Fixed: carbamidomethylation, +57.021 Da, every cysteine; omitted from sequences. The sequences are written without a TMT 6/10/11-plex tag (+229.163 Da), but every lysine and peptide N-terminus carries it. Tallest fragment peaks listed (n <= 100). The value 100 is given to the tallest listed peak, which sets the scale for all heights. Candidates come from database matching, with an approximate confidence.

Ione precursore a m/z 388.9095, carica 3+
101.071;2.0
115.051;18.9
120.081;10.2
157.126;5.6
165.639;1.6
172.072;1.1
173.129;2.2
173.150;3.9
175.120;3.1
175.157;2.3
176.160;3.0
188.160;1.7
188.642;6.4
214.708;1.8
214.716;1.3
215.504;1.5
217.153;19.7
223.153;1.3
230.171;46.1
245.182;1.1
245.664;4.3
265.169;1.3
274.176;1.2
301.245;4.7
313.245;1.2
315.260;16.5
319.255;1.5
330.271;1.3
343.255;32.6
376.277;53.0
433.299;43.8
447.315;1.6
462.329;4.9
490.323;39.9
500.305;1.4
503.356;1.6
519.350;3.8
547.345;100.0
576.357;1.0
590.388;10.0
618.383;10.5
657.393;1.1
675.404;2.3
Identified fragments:
y1+	376.28
y1++	188.64
y2+	433.30
y2++	217.15
y3++	245.66
y4++	274.18
b1+	343.26
b2+	490.32
b3+	547.35
b4+	618.38
b5+	675.40
b5-H2O+	657.39
a1+	315.26
a2+	462.33
a3+	519.35
a4+	590.39
internal-GG	115.05
internal-GGG	172.07
Imm-F	120.08
intact tag	230.17
Best hit: LFGAGGGK
How sure: 98%
Close rivals: none in contention
Modified residues: only the fixed ones; Chemical formula: C48[13C]8H91N11[15N]2O13; Calculated mass: 1163.7068 Da; Mass error: -0.1 ppm; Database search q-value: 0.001; Protein match: Charged multivesicular body protein 4b (CHMP4B, Q9H444); Protein positions: 7-14; Organism: Homo sapiens; Neutral mass: 1163.707 Da

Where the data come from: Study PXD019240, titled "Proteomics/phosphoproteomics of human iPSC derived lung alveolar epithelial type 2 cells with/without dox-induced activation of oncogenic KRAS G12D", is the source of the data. The sample material stems from Homo sapiens. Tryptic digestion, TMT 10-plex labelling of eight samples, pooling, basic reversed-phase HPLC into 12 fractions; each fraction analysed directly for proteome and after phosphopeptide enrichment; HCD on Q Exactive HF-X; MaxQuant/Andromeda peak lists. Experimental condition: strain: iPSC line with NKX2-1 GFP and SFTPC tdTomato reporters; material: iPSC-derived alveolar epithelial type 2 cells; genotype: doxycycline-inducible KRAS G12D in AAVS1; extract: whole proteome; tmt mix: doxycycline vs vehicle. Proteolytic enzyme: trypsin. Mass spectrometer used: Q Exactive HF-X. These are deconvoluted peaks, so an ion of higher charge, the precursor included, can appear at its 1+ m/z.